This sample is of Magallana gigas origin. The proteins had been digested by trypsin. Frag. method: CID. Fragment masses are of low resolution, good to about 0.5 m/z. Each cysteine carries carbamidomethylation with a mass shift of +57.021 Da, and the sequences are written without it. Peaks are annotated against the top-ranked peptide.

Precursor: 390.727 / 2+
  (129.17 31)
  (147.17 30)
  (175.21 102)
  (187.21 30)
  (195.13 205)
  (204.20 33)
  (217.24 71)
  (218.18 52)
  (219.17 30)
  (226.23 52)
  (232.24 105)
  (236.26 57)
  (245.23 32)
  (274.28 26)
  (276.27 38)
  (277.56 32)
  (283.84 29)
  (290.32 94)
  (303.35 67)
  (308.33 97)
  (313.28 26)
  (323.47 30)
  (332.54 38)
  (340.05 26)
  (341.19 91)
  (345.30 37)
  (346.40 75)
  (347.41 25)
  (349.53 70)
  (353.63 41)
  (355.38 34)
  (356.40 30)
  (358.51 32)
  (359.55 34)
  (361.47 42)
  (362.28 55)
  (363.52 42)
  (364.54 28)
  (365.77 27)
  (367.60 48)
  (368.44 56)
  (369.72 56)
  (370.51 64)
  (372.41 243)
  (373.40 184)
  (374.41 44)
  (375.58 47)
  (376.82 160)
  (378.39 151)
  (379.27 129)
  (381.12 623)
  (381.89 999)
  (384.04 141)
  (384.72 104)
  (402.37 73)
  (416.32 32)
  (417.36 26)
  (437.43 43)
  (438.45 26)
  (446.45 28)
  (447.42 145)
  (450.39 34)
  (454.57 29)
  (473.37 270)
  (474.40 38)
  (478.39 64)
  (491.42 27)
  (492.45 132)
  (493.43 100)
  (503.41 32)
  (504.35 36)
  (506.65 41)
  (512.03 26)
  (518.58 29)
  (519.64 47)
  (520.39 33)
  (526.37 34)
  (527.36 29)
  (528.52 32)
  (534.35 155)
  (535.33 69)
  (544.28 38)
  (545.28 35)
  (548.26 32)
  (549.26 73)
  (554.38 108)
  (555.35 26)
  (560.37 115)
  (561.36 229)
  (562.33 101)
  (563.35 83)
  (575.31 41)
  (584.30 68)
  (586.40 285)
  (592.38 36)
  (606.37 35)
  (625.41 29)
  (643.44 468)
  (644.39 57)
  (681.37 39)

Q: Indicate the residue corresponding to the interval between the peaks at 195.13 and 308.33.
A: The two peaks differ by 113.20; this matches leucine or isoleucine (L/I), residue mass 113.08.

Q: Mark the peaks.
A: 175.21: y1 +R; 402.37: y4 +VGA; 473.37: y5 +A; 586.40: y6 +L; 643.44: y7 +G; 195.13: b2 +HG; 308.33: b3 +L; 478.39: b5 +AV; 606.37: b7 +GA; 381.89: prec-H2O++; 474.40: y5 isotope; 644.39: y7 isotope

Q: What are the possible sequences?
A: HGLAVGAR [very high]

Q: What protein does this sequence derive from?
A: CNNM transmembrane domain-containing protein (A0A8W8IMY0), residues 264 to 271.